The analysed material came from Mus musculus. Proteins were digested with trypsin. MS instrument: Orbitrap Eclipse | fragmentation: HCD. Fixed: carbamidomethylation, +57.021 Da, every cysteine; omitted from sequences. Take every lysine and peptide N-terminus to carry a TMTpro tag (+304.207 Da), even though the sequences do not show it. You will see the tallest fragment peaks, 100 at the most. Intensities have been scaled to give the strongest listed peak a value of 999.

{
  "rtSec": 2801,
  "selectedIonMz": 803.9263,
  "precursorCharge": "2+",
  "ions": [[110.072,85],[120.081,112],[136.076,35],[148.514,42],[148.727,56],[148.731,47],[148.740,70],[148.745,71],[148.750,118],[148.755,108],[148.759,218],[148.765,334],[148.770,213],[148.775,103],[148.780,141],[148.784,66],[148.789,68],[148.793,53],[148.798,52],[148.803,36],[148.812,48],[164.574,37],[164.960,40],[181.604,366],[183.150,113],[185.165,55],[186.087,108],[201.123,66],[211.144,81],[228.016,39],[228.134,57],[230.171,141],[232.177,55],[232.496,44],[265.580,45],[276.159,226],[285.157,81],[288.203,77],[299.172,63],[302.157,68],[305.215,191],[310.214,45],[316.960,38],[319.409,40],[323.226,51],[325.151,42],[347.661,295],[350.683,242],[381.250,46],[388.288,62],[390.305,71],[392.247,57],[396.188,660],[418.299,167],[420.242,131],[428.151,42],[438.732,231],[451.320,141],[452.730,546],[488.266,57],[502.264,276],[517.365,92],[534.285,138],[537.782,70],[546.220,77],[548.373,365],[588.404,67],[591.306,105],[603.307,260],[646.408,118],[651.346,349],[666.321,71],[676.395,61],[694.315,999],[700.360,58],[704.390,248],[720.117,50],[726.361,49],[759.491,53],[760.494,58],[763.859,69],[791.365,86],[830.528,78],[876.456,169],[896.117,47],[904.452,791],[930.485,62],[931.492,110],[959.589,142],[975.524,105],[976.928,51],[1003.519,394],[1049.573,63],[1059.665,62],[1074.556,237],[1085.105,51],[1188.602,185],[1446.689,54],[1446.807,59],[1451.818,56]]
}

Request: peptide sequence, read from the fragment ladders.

For precursor m/z 803.9263 and charge 2+: neutral mass 1605.838 Da.

Reading the b ions from the N-terminus, with a proton (1.007) as the start:
b1 420.242: +419.235 = D with the terminal +304.21
b2 534.285: +114.043 = N
b3 694.315: +160.030 = C(+57.02)
b4 791.365: +97.050 = P
b5 904.452: +113.087 = L/I
b6 1003.519: +99.067 = V
b7 1074.556: +71.037 = A
b8 1188.602: +114.046 = N
Last b -> MH+ - H2O (whole peptide): 400.23 = an unassigned stretch

The steps fix DNCPLVAN<400.23>, where a mass stands for residues that they leave open. L stands for leucine or isoleucine, which have the same mass.

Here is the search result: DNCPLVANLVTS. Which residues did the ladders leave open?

400.23 = LVTS (calculated 400.232)
Calculated mass 1605.836 Da; observed 1605.838 Da.

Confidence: 99%
Labelled peaks:
694.315	b3+
904.452	b5+
1003.519	b6+
1074.556	b7+
305.215	intact tag
1188.602	b8+
876.456	a5+
534.285	b2+
420.242	b1+
975.524	a6+
791.365	b4+
285.157	int(VAN)
666.321	a3+
299.172	int(ANL)
392.247	a1+
381.250	int(PLVA)
310.214	int(PLV)